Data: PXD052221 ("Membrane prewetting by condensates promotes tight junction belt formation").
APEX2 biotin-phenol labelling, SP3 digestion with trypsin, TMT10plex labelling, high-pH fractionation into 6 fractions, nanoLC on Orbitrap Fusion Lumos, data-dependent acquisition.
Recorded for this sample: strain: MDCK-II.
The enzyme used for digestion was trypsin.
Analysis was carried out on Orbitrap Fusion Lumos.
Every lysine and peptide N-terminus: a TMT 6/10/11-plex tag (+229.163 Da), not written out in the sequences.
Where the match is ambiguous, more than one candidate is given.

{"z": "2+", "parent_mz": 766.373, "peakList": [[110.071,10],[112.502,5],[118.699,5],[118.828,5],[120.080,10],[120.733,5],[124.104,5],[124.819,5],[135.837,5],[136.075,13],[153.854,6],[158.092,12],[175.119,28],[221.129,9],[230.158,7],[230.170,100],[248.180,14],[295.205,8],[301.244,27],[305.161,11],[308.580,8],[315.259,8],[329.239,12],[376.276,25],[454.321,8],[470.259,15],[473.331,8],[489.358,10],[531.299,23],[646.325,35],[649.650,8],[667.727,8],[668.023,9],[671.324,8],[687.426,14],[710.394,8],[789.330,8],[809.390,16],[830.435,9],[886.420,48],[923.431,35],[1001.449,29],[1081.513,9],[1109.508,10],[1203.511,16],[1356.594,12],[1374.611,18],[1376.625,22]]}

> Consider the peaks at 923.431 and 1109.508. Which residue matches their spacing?
Gap of 186.077 observed, consistent with residue mass 186.079 for tryptophan (W).

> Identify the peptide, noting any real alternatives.
VSDDYNWTFR (almost certain)

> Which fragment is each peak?
230.17 → cleaved tag
886.42 → y6
923.43 → b6
646.33 → b4
1001.45 → y7
175.12 → y1
301.24 → a1
531.30 → b3
1203.51 → y9
809.39 → b5
136.08 → imm(Y)
329.24 → b1
158.09 → y1-NH3
305.16 → y2-NH3
1109.51 → b7
120.08 → imm(F)
1081.51 → a7

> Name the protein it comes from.
serine C-palmitoyltransferase (SPTLC3, A0A8C0P1K5), residues 189 to 198.

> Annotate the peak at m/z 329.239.
Assignment for m/z 329.239: b1, i.e. the first residue (V), charge 1+.

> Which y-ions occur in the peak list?
y1, y6, y7 and y9.

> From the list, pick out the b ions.
b1, b3, b4, b5, b6 and b7.